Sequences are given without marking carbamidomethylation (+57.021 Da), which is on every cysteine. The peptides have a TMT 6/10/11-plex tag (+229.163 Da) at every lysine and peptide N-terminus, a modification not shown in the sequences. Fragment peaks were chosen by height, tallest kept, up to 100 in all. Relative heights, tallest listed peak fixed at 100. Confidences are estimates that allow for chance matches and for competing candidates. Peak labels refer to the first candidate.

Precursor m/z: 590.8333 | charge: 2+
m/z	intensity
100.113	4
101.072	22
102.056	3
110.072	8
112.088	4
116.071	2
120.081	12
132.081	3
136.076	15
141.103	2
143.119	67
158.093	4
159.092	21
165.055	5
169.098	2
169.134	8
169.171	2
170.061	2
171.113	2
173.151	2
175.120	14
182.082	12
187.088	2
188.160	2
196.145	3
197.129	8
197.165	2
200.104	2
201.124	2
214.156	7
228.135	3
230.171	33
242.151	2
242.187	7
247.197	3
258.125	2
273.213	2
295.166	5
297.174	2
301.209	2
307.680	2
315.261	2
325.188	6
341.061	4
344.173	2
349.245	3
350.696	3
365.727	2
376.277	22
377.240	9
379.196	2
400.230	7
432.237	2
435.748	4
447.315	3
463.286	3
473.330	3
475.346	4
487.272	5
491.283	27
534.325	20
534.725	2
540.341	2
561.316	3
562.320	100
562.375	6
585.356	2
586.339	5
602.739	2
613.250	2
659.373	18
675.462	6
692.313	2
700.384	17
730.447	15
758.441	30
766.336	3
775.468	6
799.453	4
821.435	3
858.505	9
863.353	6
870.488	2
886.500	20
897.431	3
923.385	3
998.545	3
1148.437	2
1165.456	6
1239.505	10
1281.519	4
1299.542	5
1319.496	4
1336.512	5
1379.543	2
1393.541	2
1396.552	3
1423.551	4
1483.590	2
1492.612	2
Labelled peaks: 182.082 (y1+ +Y), 295.166 (y2+ +I), 377.240 (b1+ +F), 491.283 (b2+ +N), 562.320 (b3+ +A), 659.373 (b4+ +P), 758.441 (b5+ +V), 886.500 (b6+ +Q), 349.245 (a1+), 463.286 (a2+), 534.325 (a3+), 730.447 (a5+), 858.505 (a6+), 325.188 (int PVQ), 101.072 (imm(Q)), 120.081 (imm(F)), 136.076 (imm(Y)), 230.171 (cleaved tag)
Likeliest peptide: FNAPVQIY
Reliability: 99%
Modified residues: only the fixed ones
Elemental formula: C54[13C]4H86N11[15N]O14
Precursor error: +2.5 ppm
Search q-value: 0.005
Protein: ABC-type transporter, periplasmic component: HAAT family (livK2, Q0K7B6)
Protein positions: 320-327
Neutral mass: 1179.652 Da
Residues whose order the peaks leave open: none

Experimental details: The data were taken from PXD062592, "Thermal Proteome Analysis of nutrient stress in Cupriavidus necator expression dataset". Sample origin: Cupriavidus necator H16. Sample conditions: strain: H16; material: cells. Protease: trypsin. MS used: Q Exactive. These are deconvoluted peaks, so an ion of higher charge, the precursor included, can appear at its 1+ m/z.